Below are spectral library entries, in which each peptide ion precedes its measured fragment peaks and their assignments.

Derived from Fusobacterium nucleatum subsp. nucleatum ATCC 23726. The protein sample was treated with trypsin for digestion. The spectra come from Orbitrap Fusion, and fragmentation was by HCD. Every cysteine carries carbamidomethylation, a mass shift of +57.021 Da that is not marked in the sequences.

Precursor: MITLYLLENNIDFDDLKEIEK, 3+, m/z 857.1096
157.134|0.077
171.149|0.120
172.116|0.242
173.129|0.097
173.455|0.321
175.119|0.279
185.129|0.103
187.144|0.258
197.128|0.117
199.180|0.203
200.103|0.078
200.139|0.091
201.124|1.000
203.085|0.075
215.139|0.334
217.137|0.825 = a2
226.156|0.079
227.176|0.196
228.135|0.105
229.093|0.133
229.119|0.616
232.076|0.136
242.151|0.150
243.134|0.156
244.093|0.104
245.132|0.301 = b2
249.160|0.195
250.119|0.084
254.150|0.273
256.166|0.120
258.145|0.154 = y2-H2O
260.197|0.088
265.118|0.086
276.066|0.087
276.155|0.128 = y2
277.155|0.414
285.194|0.086
293.114|0.135
298.139|0.081
300.156|0.175
304.162|0.230
310.213|0.094
313.188|0.109
315.137|0.132
316.170|0.131
326.171|0.088
328.170|0.257 = b3-H2O
334.176|0.073
342.177|0.087
343.161|0.080
344.165|0.103
345.160|0.085
346.180|0.240 = b3
358.137|0.099
360.159|0.482
371.193|0.102
378.203|0.237
384.230|0.075
389.240|0.073 = y3
390.241|0.091
415.195|0.075
431.196|0.541
432.221|0.424
441.254|0.103 = b4-H2O
446.262|0.083
493.159|0.082
502.234|0.131
516.286|0.081
518.283|0.142 = y4
544.280|0.156
545.305|0.558
573.267|0.105
615.319|0.104
686.354|0.083
708.369|0.413
742.409|0.101
743.382|0.084
759.466|0.109 = y6
822.412|0.544
889.439|0.123
969.480|0.442
989.518|0.126 = y8
1003.498|0.161
1059.541|0.081
1060.544|0.118
1083.525|0.231
1084.521|0.249
1116.577|0.083
1117.589|0.091
1136.583|0.145 = y9
1230.670|0.073
1242.635|0.094
1243.555|0.307
1251.614|0.317 = y10
1364.695|0.152 = y11
1386.557|0.128
1403.582|0.362
1532.628|0.181
1695.679|0.089
1865.781|0.078
Conf.: 0.99